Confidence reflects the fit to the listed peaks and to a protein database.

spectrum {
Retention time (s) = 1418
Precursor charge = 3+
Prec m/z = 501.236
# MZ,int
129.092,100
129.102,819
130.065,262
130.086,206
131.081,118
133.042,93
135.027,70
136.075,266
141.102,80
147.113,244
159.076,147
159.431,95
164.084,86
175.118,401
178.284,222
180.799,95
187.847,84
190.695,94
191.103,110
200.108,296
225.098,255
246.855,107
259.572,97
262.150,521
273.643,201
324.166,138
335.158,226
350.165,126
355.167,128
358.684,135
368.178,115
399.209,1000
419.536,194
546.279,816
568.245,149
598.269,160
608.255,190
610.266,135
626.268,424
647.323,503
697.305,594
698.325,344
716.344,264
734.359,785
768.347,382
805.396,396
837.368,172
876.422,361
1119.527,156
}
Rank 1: ASSHGWAASTFHSR (confidence 0.99)
PTMs: none
Theoretical neutral mass: 1500.6858 Da
Matched intensity: 66%
Bond coverage: 11 of 13
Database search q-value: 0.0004
Measured neutral mass: 1500.686 Da
Marked peaks: a2 = 131.081; b2 = 159.076; y1 = 175.118; y3-H2O 2+ = 191.103; y3 2+ = 200.108; internal-SH = 225.098; y2 = 262.150; y4 2+ = 273.643; y5 2+ = 324.166; y3 = 399.209; y11 3+ = 419.536; y4 = 546.279; a6 = 598.269; b6-H2O = 608.255; b6 = 626.268; y5 = 647.323; b7 = 697.305; y6-H2O = 716.344; y6 = 734.359; b8 = 768.347; y7 = 805.396; b9-H2O = 837.368; y8 = 876.422; y10 = 1119.527

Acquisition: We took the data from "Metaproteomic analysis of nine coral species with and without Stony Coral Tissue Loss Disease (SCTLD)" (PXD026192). Sample details: organism: Dichocoenia stokesii; material: coral nubbin (tissue with skeleton). The proteins had been digested by trypsin. The instrument was Orbitrap Fusion Lumos.